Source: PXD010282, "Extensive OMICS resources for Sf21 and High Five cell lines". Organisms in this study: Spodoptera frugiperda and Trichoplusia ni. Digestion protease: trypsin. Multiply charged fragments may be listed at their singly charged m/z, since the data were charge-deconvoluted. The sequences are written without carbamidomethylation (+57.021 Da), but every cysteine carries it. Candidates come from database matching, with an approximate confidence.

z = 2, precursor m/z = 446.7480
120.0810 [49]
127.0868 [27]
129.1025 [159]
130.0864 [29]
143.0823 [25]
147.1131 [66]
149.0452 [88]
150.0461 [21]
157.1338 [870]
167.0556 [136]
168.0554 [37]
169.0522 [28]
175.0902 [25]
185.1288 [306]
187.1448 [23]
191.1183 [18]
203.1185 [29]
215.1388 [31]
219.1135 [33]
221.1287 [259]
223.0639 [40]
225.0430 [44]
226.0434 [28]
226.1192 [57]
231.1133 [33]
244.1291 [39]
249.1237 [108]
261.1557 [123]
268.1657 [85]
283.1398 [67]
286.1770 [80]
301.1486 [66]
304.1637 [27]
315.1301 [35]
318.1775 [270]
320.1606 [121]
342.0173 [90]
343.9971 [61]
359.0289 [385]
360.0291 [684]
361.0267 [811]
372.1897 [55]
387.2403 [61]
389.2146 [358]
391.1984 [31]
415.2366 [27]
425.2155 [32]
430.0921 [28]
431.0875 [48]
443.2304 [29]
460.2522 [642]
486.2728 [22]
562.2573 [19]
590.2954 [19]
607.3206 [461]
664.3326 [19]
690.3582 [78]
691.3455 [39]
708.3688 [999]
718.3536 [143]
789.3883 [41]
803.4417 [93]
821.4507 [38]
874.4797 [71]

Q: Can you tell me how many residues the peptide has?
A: 9 residues long.

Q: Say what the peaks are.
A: y1 at 147.11, y2 at 261.16, y3 at 318.18, y4 at 389.21, y5 at 460.25, y6 at 607.32, y6 2+ at 304.16, y7 at 708.37, y8 at 821.45, b2 at 185.13, b3 at 286.18, y1-H2O at 129.10, y1-NH3 at 130.09, y2-NH3 at 244.13, y3-NH3 at 301.15, y4-NH3 at 372.19, y5-NH3 at 443.23, y6-NH3 at 590.30, y7-H2O at 690.36, y7-NH3 at 691.35, y8-H2O at 803.44, b3-H2O at 268.17, b4-H2O at 415.24, b5-H2O at 486.27, a2 at 157.13, AA internal at 143.08, LT-CO internal at 187.14, FA-CO internal at 191.12, LT internal at 215.14, FA internal at 219.11, TF-CO internal at 221.13, TF-H2O internal at 231.11, TF internal at 249.12, TFA internal at 320.16, TFAA internal at 391.20, imm. F at 120.08

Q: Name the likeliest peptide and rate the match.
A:
* ALTFAAGNK 0.99

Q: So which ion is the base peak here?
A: m/z 708.3688 is y7: the last 7 residues (TFAAGNK), charge 1+.